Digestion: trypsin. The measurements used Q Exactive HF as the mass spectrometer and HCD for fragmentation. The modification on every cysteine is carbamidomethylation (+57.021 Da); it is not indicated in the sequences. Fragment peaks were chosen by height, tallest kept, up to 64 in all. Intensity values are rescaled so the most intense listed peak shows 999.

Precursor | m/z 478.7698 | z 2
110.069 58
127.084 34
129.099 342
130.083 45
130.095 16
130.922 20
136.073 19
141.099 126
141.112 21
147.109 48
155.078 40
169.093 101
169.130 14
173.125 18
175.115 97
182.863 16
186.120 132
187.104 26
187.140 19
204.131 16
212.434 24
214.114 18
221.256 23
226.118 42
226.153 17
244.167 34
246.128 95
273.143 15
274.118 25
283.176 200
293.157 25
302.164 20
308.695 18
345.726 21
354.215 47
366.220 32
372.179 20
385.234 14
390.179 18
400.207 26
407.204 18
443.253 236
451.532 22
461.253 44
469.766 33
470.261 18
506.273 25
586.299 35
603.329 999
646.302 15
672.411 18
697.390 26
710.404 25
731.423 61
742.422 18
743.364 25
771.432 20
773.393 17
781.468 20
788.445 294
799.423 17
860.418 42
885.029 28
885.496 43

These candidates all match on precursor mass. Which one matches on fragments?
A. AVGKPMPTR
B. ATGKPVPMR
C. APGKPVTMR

Candidate C.

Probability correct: 0.99
Labelled peaks: b(3) at 226.12, int(KP) at 226.15, int(PGK) at 283.18, y(5)^2 at 302.16, b(4) at 354.22, y(6)^2 at 366.22, y(3)-NH3 at 390.18, y(3) at 407.20, y(8)^2 at 443.25, parent-H2O^2 at 469.77, parent-NH3^2 at 470.26, y(4) at 506.27, y(5)-NH3 at 586.30, y(5) at 603.33, y(6) at 731.42, y(7)-NH3 at 771.43, y(7) at 788.45, y(8) at 885.50